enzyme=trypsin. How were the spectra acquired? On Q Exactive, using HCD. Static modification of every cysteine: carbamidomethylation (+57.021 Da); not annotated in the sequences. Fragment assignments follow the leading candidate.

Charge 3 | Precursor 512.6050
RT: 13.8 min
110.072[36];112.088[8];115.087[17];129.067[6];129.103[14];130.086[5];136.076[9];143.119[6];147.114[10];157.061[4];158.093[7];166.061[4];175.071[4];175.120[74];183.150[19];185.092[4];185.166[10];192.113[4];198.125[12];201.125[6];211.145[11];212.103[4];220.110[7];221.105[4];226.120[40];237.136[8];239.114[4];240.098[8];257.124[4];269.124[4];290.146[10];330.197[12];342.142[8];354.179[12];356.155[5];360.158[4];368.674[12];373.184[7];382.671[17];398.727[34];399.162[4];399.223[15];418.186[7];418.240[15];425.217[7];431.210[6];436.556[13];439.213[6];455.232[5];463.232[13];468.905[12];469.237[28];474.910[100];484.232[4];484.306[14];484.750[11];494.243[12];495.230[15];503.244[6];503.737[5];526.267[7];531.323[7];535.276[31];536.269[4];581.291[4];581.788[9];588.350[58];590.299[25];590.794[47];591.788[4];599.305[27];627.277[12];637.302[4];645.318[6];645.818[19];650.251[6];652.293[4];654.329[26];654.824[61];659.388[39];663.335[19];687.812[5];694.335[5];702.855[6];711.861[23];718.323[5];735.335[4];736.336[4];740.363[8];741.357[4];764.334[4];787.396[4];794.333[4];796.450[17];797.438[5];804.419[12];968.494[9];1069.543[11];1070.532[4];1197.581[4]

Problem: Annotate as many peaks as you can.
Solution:
175.120	y1 +R
290.146	y2 +D
418.240	y3 +K
531.323	y4 +I
588.350	y5 +G
659.388	y6 +A
330.197	y6++
796.450	y7 +H
398.727	y7++
968.494	y9 +GD
484.750	y9++
1069.543	y10 +T
535.276	y10++
599.305	y11++ +Q
663.335	y12++ +Q
711.861	y13++ +P
474.910	y13+++
211.145	b2 +LP
740.363	b7
439.213	b8++ +H
503.244	b10++ +AG
158.093	y1-NH3
526.267	y10-H2O++
590.299	y11-H2O++
590.794	y11-NH3++
654.329	y12-H2O++
654.824	y12-NH3++
702.855	y13-H2O++
494.243	b10-H2O++
183.150	a2
129.067	int AG
198.125	int PQ-CO
226.120	int PQ
257.124	int QQ
354.179	int PQQ
627.277	int PQQTGD
110.072	immonium H
112.088	immonium R-NH3

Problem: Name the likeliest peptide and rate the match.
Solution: LPQQTGDHAGIKDR, 99%